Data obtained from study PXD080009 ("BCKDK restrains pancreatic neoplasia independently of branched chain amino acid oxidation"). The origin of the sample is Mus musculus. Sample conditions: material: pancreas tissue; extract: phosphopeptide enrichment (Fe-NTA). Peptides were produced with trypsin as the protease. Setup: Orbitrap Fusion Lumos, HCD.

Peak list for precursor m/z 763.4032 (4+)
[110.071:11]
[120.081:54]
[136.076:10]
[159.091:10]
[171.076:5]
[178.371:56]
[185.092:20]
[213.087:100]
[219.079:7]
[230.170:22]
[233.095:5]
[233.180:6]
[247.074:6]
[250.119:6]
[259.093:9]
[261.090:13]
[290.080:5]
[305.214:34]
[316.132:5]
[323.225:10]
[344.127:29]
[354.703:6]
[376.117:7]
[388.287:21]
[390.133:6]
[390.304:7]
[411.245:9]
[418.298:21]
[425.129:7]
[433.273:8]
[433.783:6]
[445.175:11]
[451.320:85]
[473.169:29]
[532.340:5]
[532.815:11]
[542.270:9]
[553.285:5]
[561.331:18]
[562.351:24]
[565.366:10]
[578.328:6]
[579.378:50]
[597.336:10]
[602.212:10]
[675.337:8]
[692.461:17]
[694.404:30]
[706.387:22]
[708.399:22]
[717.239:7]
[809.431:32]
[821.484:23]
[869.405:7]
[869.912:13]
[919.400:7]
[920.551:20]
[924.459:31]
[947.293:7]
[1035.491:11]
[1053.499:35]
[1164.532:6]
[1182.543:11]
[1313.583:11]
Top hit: [TMTpro]-QQFLVYC[Carbamidomethyl]EIDGSGNGWTVLQK[TMTpro], very likely
Modified residues: a TMTpro tag on the N-terminus, carbamidomethylation on C7 and a TMTpro tag on K21
Molecular formula: C125[13C]14H214N30[15N]4O40S
Calculated mass: 3049.5828 Da
Precursor mass error: +0.3 ppm
Protein match: Fibrinogen gamma chain (Fgg, Q8VCM7)
Protein positions: 201-221
Species: Mus musculus
Matched peaks: 120.08: imm. F, 136.08: imm. Y, 159.09: imm. W, 305.21: intact tag, 433.27: b1, 451.32: y1, 561.33: b2, 562.35: y2-NH3, 579.38: y2, 692.46: y3, 708.40: b3, 821.48: b4, 920.55: b5